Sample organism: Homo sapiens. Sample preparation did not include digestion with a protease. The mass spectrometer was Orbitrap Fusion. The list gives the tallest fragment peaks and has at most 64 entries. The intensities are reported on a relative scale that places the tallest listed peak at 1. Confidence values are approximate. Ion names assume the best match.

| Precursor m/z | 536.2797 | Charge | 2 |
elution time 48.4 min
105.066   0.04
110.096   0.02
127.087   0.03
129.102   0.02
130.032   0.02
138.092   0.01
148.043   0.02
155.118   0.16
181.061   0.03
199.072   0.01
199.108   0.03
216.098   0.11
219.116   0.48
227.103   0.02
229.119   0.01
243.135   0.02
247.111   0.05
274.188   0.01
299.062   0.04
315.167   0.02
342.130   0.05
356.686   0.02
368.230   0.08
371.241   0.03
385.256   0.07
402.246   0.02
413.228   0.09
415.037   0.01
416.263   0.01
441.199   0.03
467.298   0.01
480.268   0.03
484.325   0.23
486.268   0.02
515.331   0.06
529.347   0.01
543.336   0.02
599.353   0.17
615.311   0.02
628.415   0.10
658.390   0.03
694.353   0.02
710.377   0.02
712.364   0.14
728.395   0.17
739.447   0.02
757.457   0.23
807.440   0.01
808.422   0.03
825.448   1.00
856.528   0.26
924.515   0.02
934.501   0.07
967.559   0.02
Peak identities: 385.26 is y(3) +PRL, 484.33 is y(4) +V, 599.35 is y(5) +D, 728.40 is y(6) +E, 825.45 is y(7) +P, 413.23 is y(7)^2+, 924.52 is y(8) +V, 247.11 is b(2) +M[+15.9949]V, 368.23 is y(3)-NH3, 467.30 is y(4)-NH3, 807.44 is y(7)-H2O, 808.42 is y(7)-NH3, 219.12 is a(2), 199.11 is int. PE-CO, 227.10 is int. PE, 342.13 is int. PED, 441.20 is int. VPED, 694.35 is int. PEDVPR
Assignment: M[+15.9949]VPEDVPRL - 0.99
Formula: C46H78N12O15S
Monoisotopic mass: 1070.5430 Da
Precursor mass error: +1.7 ppm
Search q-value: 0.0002
Measured neutral mass: 1070.545 Da